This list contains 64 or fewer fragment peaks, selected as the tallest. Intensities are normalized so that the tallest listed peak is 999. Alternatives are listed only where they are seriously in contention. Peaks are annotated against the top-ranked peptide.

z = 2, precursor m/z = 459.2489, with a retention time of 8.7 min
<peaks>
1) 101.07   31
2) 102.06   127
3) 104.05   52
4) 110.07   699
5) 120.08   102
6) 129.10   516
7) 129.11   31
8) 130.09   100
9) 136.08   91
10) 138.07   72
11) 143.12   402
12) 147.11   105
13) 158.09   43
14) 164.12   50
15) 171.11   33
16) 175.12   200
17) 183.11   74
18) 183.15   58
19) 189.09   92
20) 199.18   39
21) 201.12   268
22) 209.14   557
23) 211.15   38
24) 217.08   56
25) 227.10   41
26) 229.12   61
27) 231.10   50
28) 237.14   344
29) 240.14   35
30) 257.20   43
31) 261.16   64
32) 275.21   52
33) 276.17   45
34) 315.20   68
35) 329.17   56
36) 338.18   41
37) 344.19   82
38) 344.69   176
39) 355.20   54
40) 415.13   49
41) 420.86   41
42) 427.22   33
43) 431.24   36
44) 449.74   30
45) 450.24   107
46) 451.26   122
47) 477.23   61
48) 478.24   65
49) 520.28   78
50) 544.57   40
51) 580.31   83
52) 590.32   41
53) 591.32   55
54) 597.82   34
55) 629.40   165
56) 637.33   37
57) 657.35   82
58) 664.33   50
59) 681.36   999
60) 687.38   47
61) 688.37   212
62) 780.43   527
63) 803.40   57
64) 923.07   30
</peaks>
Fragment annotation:
y1 +R 175.12
y5 681.36
y6 +V 780.43
b2 +HV 237.14
b3 +T 338.18
b5 +EL 580.31
y1-NH3 158.09
y5-NH3 664.33
a2 209.14
prec-H2O++ 450.24
int VT-H2O 183.11
int VT 201.12
int TE 231.10
E immonium 102.06
H immonium 110.07
R immonium 129.11
Y immonium 136.08
Interpretation: HVTELYR (firm, 99%)
Mods: none; Error: +7.2 ppm; Backbone bonds with an ion: 5 of 6; Observed mass: 916.483 Da; Residues the ladder does not order: E4-L5

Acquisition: Organism: Acididesulfobacillus acetoxydans. Sample conditions: strain: DSM 29876; material: cells; medium: anoxic basal medium with glycerol and yeast extract; time: mid-exponential phase; treatment: nitrate as electron acceptor (20 mM nitrate). Protein cleavage by trypsin. MS instrument: Orbitrap Exploris 480 | fragmentation: HCD.